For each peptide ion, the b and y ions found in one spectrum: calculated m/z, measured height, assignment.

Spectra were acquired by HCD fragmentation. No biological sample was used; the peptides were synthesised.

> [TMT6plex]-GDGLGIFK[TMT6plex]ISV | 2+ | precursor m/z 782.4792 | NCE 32
-----
Peak: 205.118 / 1.00 y2
Peak: 287.192 / 8.00 b1
Peak: 402.219 / 64.01 b2
Peak: 459.240 / 9.00 b3
Peak: 572.324 / 18.01 b4
Peak: 623.882 / 91.99 b8(2+)
Peak: 629.346 / 13.00 b5
Peak: 675.460 / 15.00 y4
Peak: 680.424 / 100.00 b9(2+)
Peak: 723.940 / 52.98 b10(2+)
Peak: 742.430 / 22.00 b6
Peak: 822.529 / 18.99 y5
Peak: 889.498 / 9.00 b7
Peak: 935.613 / 5.00 y6
Peak: 992.634 / 16.00 y7
Peak: 1162.740 / 28.00 y9
Peak: 1277.767 / 4.00 y10
-----

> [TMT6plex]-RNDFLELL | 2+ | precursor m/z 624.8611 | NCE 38
-----
Peak: 132.102 / 7.00 y1
Peak: 245.186 / 11.00 y2
Peak: 381.708 / 18.01 b4(2+)
Peak: 386.271 / 2.00 b1
Peak: 438.250 / 22.00 b5(2+)
Peak: 502.772 / 100.00 b6(2+)
Peak: 559.314 / 17.00 b7(2+)
Peak: 615.341 / 12.00 b3
Peak: 762.410 / 8.00 b4
Peak: 875.494 / 7.00 b5
Peak: 1004.536 / 24.00 b6
Peak: 1117.620 / 2.00 b7
-----

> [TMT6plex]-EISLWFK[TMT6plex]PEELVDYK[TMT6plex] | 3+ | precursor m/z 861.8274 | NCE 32
-----
Peak: 359.213 / 15.00 b1
Peak: 376.276 / 37.01 y1
Peak: 472.297 / 10.00 b2
Peak: 539.339 / 52.98 y2
Peak: 559.329 / 10.00 b3
Peak: 611.332 / 4.00 y8(2+)
Peak: 654.366 / 15.00 y3
Peak: 672.413 / 17.00 b4
Peak: 681.913 / 100.00 b7(2+)
Peak: 730.439 / 4.00 b8(2+)
Peak: 753.434 / 13.00 y4
Peak: 789.961 / 15.00 y9(2+)
Peak: 794.961 / 14.00 b9(2+)
Peak: 858.492 / 10.00 b5
Peak: 859.482 / 30.00 b10(2+)
Peak: 863.495 / 18.99 y10(2+)
Peak: 866.518 / 15.00 y5
Peak: 916.024 / 13.00 b11(2+)
Peak: 956.535 / 16.00 y11(2+)
Peak: 965.558 / 13.00 b12(2+)
Peak: 1005.561 / 9.00 b6
Peak: 1013.077 / 8.00 y12(2+)
Peak: 1023.072 / 56.01 b13(2+)
Peak: 1056.593 / 15.00 y13(2+)
Peak: 1113.135 / 16.00 y14(2+)
Peak: 1221.656 / 47.00 y8
Peak: 1362.819 / 7.00 b7
-----